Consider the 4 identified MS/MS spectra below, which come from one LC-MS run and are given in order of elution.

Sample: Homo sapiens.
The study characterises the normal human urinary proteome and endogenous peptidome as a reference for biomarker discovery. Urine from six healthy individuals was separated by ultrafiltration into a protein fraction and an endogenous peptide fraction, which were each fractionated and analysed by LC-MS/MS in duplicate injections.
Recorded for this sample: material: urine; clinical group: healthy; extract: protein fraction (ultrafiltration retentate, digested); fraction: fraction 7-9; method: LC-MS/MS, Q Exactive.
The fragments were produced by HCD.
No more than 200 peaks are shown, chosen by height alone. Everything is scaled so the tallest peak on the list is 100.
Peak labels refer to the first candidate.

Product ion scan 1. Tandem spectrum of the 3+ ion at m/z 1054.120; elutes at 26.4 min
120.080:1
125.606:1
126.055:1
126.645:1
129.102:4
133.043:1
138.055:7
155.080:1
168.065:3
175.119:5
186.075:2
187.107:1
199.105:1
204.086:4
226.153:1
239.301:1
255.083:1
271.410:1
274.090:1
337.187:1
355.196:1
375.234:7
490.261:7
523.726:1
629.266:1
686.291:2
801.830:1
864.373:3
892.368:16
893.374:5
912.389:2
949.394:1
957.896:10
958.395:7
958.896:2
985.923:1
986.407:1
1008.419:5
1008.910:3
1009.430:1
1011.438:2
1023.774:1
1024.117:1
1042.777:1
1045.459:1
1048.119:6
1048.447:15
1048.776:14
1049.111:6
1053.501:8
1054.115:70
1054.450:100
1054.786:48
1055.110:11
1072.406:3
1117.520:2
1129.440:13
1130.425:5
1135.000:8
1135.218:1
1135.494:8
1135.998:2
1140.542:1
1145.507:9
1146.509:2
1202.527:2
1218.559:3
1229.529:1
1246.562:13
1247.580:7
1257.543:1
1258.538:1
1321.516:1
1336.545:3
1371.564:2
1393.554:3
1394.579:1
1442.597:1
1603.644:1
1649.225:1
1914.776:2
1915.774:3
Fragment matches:
* 175.119 = y1 +R
* 375.234 = y3 +TV
* 490.261 = y4 +D
* 912.389 = y7 +C[Carbamidomethyl]FD
* 1072.406 = y8 +C[Carbamidomethyl]
* 1129.440 = y9 +G
* 1257.543 = y10 +K
* 629.266 = y10 2+
* 1371.564 = y11 +N
* 686.291 = y11 2+
* 1442.597 = y12 +A
* 801.830 = y13 2+ +C[Carbamidomethyl]
* 1914.776 = y16 +PSQ
* 957.896 = y16 2+
* 1008.419 = y17 2+ +T
* 1135.000 = y20 2+ +PGV
* 892.368 = b7
* 523.726 = b9 2+ +PG
* 1145.507 = b10 +V
* 1246.562 = b11 +T
* 1393.554 = b24 2+
* 949.394 = y16-NH3 2+
* 1229.529 = b11-NH3
* 864.373 = a7
* 1117.520 = a10
* 1218.559 = a11
* 1048.119 = p-H2O 3+
* 1048.447 = p-NH3 3+
* 1054.115 = p 3+
* 155.080 = internal PG
* 199.105 = internal TP
* 355.196 = internal PGVT
* 120.080 = imm(F)
* 133.043 = imm(C(cam))
* 893.374 = b7 isotope
* 958.395 = y16 2+ isotope
* 958.896 = y16 2+ 2nd isotope
* 1048.776 = p-NH3 3+ isotope
* 1049.111 = p-NH3 3+ 2nd isotope
* 1054.450 = p 3+ isotope
* 1054.786 = p 3+ 2nd isotope
* 1135.494 = y20 2+ isotope
* 1135.998 = y20 2+ 2nd isotope
* 1146.509 = b10 isotope
* 1258.538 = y10 isotope
* 1915.774 = y16 isotope
Best match: ERQNC[Carbamidomethyl]GFPGVTPSQC[Carbamidomethyl]ANKGC[Carbamidomethyl]C[Carbamidomethyl]FDDTVR
How sure: 99%
Monoisotopic mass: 3159.3379 Da
Organism: Homo sapiens

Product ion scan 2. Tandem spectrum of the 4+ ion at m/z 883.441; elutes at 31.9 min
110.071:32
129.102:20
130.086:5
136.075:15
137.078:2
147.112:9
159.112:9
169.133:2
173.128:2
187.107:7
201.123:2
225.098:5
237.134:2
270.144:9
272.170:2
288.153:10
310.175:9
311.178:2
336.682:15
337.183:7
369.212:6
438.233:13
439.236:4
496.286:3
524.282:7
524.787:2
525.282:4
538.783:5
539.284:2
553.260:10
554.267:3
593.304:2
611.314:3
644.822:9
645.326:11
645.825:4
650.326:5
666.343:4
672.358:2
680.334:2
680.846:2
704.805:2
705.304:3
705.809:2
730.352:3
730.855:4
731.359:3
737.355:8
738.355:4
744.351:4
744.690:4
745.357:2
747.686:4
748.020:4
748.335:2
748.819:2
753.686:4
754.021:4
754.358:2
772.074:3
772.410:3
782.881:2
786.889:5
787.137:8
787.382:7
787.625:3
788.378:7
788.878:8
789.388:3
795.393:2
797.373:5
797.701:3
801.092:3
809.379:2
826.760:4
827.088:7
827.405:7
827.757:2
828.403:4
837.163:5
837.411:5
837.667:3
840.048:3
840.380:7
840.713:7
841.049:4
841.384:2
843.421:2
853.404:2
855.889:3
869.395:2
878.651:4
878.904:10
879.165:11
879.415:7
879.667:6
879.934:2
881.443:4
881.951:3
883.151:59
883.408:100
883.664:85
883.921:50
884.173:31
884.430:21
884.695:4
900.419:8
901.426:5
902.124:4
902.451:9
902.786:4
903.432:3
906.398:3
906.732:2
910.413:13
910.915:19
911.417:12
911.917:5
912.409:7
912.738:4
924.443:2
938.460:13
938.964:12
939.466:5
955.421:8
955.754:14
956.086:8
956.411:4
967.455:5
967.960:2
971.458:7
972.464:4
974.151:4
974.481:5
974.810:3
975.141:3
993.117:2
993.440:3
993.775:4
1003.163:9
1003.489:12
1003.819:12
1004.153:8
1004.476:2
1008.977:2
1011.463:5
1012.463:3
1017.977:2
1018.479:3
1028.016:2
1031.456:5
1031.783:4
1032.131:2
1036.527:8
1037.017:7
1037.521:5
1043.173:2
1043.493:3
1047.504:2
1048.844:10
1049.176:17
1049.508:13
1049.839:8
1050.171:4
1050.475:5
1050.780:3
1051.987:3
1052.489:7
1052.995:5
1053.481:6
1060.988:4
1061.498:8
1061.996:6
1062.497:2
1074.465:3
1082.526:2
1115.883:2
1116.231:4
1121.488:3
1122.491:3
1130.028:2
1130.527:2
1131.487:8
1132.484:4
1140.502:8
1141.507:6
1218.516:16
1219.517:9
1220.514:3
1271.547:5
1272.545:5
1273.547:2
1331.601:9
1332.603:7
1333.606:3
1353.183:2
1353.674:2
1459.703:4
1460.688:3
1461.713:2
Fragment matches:
* 272.170 = y2 +PR
* 593.304 = y5 +FSS
* 650.326 = y6 +G
* 737.355 = y7 +S
* 900.419 = y8 +Y
* 971.458 = y9 +A
* 1131.487 = y10 +C[Carbamidomethyl]
* 1218.516 = y11 +S
* 1331.601 = y12 +L
* 1459.703 = y13 +K
* 730.352 = y13 2+
* 826.760 = y22 3+
* 902.124 = y24 3+ +PE
* 974.151 = y26 3+ +SE
* 1003.163 = y27 3+ +S
* 1048.844 = y28 3+ +H
* 187.107 = b2 +SV
* 288.153 = b3 +T
* 524.282 = b5 +VH
* 611.314 = b6 +S
* 924.443 = b9 +SEP
* 881.443 = b16 2+
* 938.460 = b17 2+ +N
* 1036.527 = b19 2+ +PV
* 270.144 = b3-H2O
* 369.212 = b4-H2O
* 680.334 = b7-H2O
* 809.379 = b8-H2O
* 1028.016 = b19-NH3 2+
* 159.112 = a2
* 496.286 = a5
* 110.071 = imm(H)
* 136.075 = imm(Y)
* 137.078 = imm(Y) isotope
* 525.282 = b5 isotope
* 730.855 = y13 2+ isotope
* 731.359 = y13 2+ 2nd isotope
* 738.355 = y7 isotope
* 827.088 = y22 3+ isotope
* 881.951 = b16 2+ isotope
* 901.426 = y8 isotope
* 902.451 = y24 3+ isotope
* 902.786 = y24 3+ 2nd isotope
* 938.964 = b17 2+ isotope
* 939.466 = b17 2+ 2nd isotope
* 972.464 = y9 isotope
* 974.481 = y26 3+ isotope
* 974.810 = y26 3+ 2nd isotope
* 975.141 = y26 3+ 3rd isotope
* 1003.489 = y27 3+ isotope
* 1003.819 = y27 3+ 2nd isotope
* 1004.153 = y27 3+ 3rd isotope
* 1049.176 = y28 3+ isotope
* 1049.508 = y28 3+ 2nd isotope
* 1049.839 = y28 3+ 3rd isotope
* 1132.484 = y10 isotope
* 1219.517 = y11 isotope
* 1220.514 = y11 2nd isotope
* 1332.603 = y12 isotope
* 1333.606 = y12 2nd isotope
Best match: SVTVHSSEPEVRIPENNPVKLSC[Carbamidomethyl]AYSGFSSPR
How sure: 99%
Monoisotopic mass: 3529.7260 Da
Organism: Homo sapiens

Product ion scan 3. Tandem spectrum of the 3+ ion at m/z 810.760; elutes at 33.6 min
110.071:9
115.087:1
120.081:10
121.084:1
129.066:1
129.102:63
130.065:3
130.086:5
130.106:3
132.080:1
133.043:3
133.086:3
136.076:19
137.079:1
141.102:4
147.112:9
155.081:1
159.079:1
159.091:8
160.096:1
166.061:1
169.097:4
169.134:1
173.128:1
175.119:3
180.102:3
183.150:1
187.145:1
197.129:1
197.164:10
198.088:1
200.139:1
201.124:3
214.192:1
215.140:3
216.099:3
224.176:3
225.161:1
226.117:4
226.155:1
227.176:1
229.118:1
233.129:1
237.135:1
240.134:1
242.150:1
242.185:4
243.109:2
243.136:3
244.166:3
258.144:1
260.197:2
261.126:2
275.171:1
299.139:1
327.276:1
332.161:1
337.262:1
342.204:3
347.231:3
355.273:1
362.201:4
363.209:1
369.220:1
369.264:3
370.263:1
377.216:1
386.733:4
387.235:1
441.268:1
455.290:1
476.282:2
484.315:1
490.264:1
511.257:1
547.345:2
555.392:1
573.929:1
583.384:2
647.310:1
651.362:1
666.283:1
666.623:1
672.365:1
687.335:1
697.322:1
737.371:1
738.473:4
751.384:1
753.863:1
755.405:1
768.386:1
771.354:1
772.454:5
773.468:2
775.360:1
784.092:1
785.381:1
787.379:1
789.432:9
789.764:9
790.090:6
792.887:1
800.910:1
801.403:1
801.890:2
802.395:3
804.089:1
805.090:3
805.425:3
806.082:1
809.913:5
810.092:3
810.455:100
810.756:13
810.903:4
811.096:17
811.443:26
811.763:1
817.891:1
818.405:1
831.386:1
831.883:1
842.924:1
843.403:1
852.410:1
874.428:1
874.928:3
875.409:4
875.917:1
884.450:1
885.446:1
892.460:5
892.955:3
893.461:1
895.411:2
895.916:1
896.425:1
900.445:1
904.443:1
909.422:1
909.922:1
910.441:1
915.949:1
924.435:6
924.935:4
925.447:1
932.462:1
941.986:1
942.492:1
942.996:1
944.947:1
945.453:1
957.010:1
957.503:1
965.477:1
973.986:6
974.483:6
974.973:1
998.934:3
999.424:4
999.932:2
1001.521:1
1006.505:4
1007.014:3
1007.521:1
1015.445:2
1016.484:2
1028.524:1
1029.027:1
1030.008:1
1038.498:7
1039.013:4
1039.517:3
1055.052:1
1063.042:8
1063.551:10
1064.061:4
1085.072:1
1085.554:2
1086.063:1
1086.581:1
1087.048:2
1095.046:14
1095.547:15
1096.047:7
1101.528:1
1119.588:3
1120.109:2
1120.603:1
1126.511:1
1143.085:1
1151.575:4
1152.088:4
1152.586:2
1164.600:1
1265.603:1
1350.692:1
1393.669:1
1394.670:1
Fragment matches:
* 147.112 = y1 +K
* 275.171 = y2 +Q
* 362.201 = y3 +S
* 490.264 = y4 +Q
* 892.460 = y7 +RM[Oxidation]V
* 511.257 = y8 2+ +E
* 697.322 = y11 2+ +QDE
* 753.863 = y12 2+ +I
* 817.891 = y13 2+ +Q
* 874.928 = y14 2+ +N
* 924.435 = y15 2+ +V
* 973.986 = y16 2+ +V
* 1038.498 = y17 2+ +E
* 1095.046 = y18 2+ +L
* 1151.575 = y19 2+ +I
* 242.185 = b2 +KI
* 355.273 = b3 +L
* 484.315 = b4 +E
* 583.384 = b5 +V
* 129.102 = y1-H2O
* 130.086 = y1-NH3
* 258.144 = y2-NH3
* 672.365 = y6-CH4SO
* 957.503 = y8-CH4SO
* 915.949 = y15-NH3 2+
* 941.986 = y16-CH4SO 2+
* 965.477 = y16-NH3 2+
* 1006.505 = y17-CH4SO 2+
* 1030.008 = y17-NH3 2+
* 1063.042 = y18-CH4SO 2+
* 1119.588 = y19-CH4SO 2+
* 1143.085 = y19-NH3 2+
* 224.176 = b2-H2O
* 225.161 = b2-NH3
* 337.262 = b3-H2O
* 169.134 = b3-H2O 2+
* 214.192 = a2
* 327.276 = a3
* 789.432 = p-CH4SO 3+
* 805.090 = p-NH3 3+
* 810.756 = p 3+
* 342.204 = internal LEV
* 441.268 = internal LEVV
* 130.106 = y1-H2O isotope
* 789.764 = p-CH4SO 3+ isotope
* 805.425 = p-NH3 3+ isotope
* 811.096 = p 3+ isotope
* 893.461 = y7 isotope
* 924.935 = y15 2+ isotope
* 942.492 = y16-CH4SO 2+ isotope
* 942.996 = y16-CH4SO 2+ 2nd isotope
* 974.483 = y16 2+ isotope
* 1007.014 = y17-CH4SO 2+ isotope
* 1007.521 = y17-CH4SO 2+ 2nd isotope
* 1063.551 = y18-CH4SO 2+ isotope
* 1064.061 = y18-CH4SO 2+ 2nd isotope
* 1095.547 = y18 2+ isotope
* 1096.047 = y18 2+ 2nd isotope
Best match: KILEVVNQIQDEERM[Oxidation]VQSQK
How sure: 99%
Monoisotopic mass: 2429.2584 Da
Organism: Homo sapiens
Another precursor seems to contribute: APYYNYKDPAGHFHQVWYDNPQSISLK, 4+, precursor 810.39. Ions: b2 169.097, y2 260.197, b3 332.161, y3 347.231, y5 547.345, y7 772.454, y9 1001.521, b8 1015.445

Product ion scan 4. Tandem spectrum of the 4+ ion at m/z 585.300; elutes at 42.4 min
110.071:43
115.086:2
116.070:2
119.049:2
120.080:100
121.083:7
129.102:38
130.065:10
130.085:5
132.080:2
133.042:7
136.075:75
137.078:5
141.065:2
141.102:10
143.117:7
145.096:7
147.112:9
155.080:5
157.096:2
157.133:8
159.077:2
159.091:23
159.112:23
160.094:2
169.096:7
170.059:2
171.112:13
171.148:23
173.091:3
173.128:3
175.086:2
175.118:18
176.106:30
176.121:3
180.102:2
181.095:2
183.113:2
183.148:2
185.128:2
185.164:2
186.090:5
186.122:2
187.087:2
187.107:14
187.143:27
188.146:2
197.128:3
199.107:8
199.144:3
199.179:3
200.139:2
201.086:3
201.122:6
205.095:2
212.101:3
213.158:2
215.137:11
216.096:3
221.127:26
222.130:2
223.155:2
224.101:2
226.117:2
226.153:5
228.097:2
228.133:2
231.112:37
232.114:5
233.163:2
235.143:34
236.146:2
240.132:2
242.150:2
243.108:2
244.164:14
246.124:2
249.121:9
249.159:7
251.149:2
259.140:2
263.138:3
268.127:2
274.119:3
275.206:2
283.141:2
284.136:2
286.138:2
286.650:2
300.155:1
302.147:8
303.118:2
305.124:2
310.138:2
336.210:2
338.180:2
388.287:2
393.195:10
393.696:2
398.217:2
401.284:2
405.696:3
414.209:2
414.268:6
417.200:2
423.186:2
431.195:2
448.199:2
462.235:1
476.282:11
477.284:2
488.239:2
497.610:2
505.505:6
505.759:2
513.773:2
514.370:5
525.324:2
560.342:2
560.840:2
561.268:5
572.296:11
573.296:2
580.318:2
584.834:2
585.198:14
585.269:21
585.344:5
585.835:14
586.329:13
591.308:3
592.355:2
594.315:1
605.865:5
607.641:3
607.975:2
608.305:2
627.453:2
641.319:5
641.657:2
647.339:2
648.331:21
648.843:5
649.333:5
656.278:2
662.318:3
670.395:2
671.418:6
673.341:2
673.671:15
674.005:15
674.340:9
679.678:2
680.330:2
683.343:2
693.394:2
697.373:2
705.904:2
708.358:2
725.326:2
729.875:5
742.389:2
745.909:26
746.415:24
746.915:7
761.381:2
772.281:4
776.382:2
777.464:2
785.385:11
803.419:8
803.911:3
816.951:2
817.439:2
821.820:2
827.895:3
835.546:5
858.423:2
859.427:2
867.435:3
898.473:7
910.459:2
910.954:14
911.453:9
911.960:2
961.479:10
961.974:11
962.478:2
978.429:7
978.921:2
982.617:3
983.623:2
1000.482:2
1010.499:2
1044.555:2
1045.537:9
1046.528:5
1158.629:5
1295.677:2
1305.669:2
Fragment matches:
* 175.118 = y1 +R
* 476.282 = y4 +SLT
* 591.308 = y5 +N[Deamidated]
* 648.331 = y6 +G
* 785.385 = y7 +H
* 393.195 = y7 2+
* 898.473 = y8 +L
* 1045.537 = y9 +F
* 1158.629 = y10 +L
* 1295.677 = y11 +H
* 729.875 = y12 2+ +Y
* 803.419 = y13 2+ +F
* 867.435 = y14 2+ +Q
* 910.954 = y15 2+ +S
* 607.641 = y15 3+
* 961.479 = y16 2+ +T
* 641.319 = y16 3+
* 673.671 = y17 3+ +P
* 505.505 = y17 4+
* 249.121 = b2 +FT
* 259.140 = y2-NH3
* 186.122 = y3-H2O 2+
* 858.423 = y14-H2O 2+
* 231.112 = b2-H2O
* 302.147 = b3-H2O
* 221.127 = a2
* 141.102 = internal AP-CO
* 145.096 = internal TA-CO
* 155.080 = internal TA-H2O
* 169.096 = internal AP
* 171.112 = internal PT-CO
* 173.091 = internal TA
* 173.128 = internal SL-CO
* 181.095 = internal PT-H2O
* 183.113 = internal SL-H2O
* 187.143 = internal LT-CO
* 197.128 = internal LT-H2O
* 199.107 = internal PT
* 201.122 = internal SL
* 215.137 = internal LT
* 216.096 = internal SQ
* 223.155 = internal HL-CO
* 251.149 = internal HL
* 268.127 = internal PTS-H2O
* 286.138 = internal PTS
* 398.217 = internal HLF
* 414.209 = internal YHL
* 417.200 = internal N[Deamidated]SLT
* 448.199 = internal FYH
* 561.268 = internal PTSQF
* 110.071 = imm(H)
* 120.080 = imm(F)
* 136.075 = imm(Y)
* 121.083 = imm(F) isotope
* 137.078 = imm(Y) isotope
* 176.121 = y1 isotope
* 188.146 = internal LT-CO isotope
* 222.130 = a2 isotope
* 232.114 = b2-H2O isotope
* 393.696 = y7 2+ isotope
* 477.284 = y4 isotope
* 505.759 = y17 4+ isotope
* 607.975 = y15 3+ isotope
* 608.305 = y15 3+ 2nd isotope
* 641.657 = y16 3+ isotope
* 649.333 = y6 isotope
* 674.005 = y17 3+ isotope
* 674.340 = y17 3+ 2nd isotope
* 911.453 = y15 2+ isotope
* 911.960 = y15 2+ 2nd isotope
* 961.974 = y16 2+ isotope
* 962.478 = y16 2+ 2nd isotope
Best match: FTAPTSQFYHLFLHGN[Deamidated]SLTR
How sure: 90%
Monoisotopic mass: 2337.1542 Da
Organism: Homo sapiens